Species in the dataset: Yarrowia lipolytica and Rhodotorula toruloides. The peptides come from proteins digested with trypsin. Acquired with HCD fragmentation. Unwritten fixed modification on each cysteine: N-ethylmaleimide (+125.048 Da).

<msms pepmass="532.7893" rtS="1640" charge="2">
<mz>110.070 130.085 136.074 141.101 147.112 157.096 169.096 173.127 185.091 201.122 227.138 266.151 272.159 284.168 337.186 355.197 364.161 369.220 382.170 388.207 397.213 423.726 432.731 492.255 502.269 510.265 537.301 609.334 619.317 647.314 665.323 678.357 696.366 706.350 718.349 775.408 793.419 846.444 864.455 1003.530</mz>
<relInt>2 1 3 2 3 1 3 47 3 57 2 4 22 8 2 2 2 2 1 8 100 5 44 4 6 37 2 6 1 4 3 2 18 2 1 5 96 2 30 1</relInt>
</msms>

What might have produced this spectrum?
SLAPSVPEHK, probability 99%

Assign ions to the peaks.
110.070 -> immonium H | 130.085 -> y1-NH3 | 141.101 -> internal AP-CO | 147.112 -> y1 | 157.096 -> internal PS-CO | 169.096 -> internal AP | 173.127 -> a2 | 185.091 -> internal PS | 201.122 -> b2 | 272.159 -> b3 | 284.168 -> y2 | 355.197 -> internal APSV | 364.161 -> internal PEH | 388.207 -> y7-H2O²⁺ | 397.213 -> y7²⁺ | 423.726 -> y8-H2O²⁺ | 432.731 -> y8²⁺ | 492.255 -> y4-H2O | 510.265 -> y4 | 537.301 -> b6-H2O | 609.334 -> y5 | 647.314 -> internal PSVPEH | 678.357 -> y6-H2O | 696.366 -> y6 | 775.408 -> y7-H2O | 793.419 -> y7 | 846.444 -> y8-H2O | 864.455 -> y8